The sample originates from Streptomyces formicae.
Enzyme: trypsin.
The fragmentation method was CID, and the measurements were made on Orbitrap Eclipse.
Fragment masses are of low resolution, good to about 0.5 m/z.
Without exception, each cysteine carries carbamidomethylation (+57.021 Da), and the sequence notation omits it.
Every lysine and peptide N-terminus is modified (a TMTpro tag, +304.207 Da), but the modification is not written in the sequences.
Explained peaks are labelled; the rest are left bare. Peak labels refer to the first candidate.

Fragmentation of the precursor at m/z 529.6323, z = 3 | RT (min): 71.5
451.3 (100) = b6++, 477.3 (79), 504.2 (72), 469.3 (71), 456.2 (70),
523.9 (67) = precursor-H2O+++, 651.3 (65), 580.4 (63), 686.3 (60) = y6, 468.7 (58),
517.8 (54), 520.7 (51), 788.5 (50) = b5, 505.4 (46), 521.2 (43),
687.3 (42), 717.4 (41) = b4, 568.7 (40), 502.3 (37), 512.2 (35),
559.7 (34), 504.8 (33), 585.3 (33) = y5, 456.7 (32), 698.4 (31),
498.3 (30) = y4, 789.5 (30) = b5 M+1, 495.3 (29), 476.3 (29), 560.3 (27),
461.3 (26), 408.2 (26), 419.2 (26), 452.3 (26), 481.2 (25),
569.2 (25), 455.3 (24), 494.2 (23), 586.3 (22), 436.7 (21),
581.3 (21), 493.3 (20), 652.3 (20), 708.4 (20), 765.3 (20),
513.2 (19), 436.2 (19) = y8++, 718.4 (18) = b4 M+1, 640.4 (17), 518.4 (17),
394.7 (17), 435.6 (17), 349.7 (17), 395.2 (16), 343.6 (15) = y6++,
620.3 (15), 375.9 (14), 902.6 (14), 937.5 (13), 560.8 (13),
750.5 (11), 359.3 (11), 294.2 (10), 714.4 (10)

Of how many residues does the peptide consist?
It has 12 residues.

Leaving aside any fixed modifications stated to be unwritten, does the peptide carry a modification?
No, there is none to report.

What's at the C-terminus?
R, arginine.

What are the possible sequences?
1. LLADALTSGHER - firm, 99%